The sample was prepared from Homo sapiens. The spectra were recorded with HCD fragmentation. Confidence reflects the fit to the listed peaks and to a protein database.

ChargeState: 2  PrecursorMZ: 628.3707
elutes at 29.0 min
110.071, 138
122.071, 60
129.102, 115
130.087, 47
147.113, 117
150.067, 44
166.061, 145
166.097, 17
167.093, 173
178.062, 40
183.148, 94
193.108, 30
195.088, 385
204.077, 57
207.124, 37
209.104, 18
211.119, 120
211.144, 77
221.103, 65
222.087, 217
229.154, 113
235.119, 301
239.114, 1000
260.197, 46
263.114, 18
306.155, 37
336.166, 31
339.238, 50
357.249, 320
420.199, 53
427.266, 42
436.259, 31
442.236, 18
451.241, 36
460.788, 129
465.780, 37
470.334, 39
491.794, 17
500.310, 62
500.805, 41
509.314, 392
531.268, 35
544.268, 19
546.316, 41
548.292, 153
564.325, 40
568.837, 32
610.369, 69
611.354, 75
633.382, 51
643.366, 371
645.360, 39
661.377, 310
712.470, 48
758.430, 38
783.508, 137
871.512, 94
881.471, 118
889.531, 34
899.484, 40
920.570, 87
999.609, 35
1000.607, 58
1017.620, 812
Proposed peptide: THPHANKLPLK (prob. 0.90)
PTMs: none
Monoisotopic mass: 1254.7197 Da
Explained intensity: 67%
Cleavages seen: 8 of 10
From protein: Actin-histidine N-methyltransferase (SETD3, Q86TU7)
Protein's organism: Homo sapiens
Observed mass: 1254.727 Da
Fragment ions:
110.071, 138 <immonium H>
122.071, 60 <?>
129.102, 115 <y1-H2O>
130.087, 47 <y1-NH3>
147.113, 117 <y1>
150.067, 44 <?>
166.061, 145 <?>
166.097, 17 <?>
167.093, 173 <?>
178.062, 40 <?>
183.148, 94 <int. LP-CO>
193.108, 30 <?>
195.088, 385 <?>
204.077, 57 <?>
207.124, 37 <int. HP-CO>
209.104, 18 <int. HA>
211.119, 120 <a2>
211.144, 77 <int. LP>
221.103, 65 <b2-H2O>
222.087, 217 <?>
229.154, 113 <?>
235.119, 301 <int. HP>
239.114, 1000 <b2>
260.197, 46 <y2>
263.114, 18 <?>
306.155, 37 <int. PHA>
336.166, 31 <b3>
339.238, 50 <y3-H2O>
357.249, 320 <y3>
420.199, 53 <int. PHAN>
427.266, 42 <int. ANKL>
436.259, 31 <?>
442.236, 18 <?>
451.241, 36 <int. HANK>
460.788, 129 <y8²⁺>
465.780, 37 <?>
470.334, 39 <y4>
491.794, 17 <?>
500.310, 62 <?>
500.805, 41 <y9-NH3²⁺>
509.314, 392 <y9²⁺>
531.268, 35 <?>
544.268, 19 <b5>
546.316, 41 <?>
548.292, 153 <int. PHANK>
564.325, 40 <?>
568.837, 32 <?>
610.369, 69 <?>
611.354, 75 <?>
633.382, 51 <?>
643.366, 371 <?>
645.360, 39 <?>
661.377, 310 <int. PHANKL>
712.470, 48 <y6>
758.430, 38 <?>
783.508, 137 <y7>
871.512, 94 <?>
881.471, 118 <b8-H2O>
889.531, 34 <?>
899.484, 40 <b8>
920.570, 87 <y8>
999.609, 35 <?>
1000.607, 58 <?>
1017.620, 812 <y9>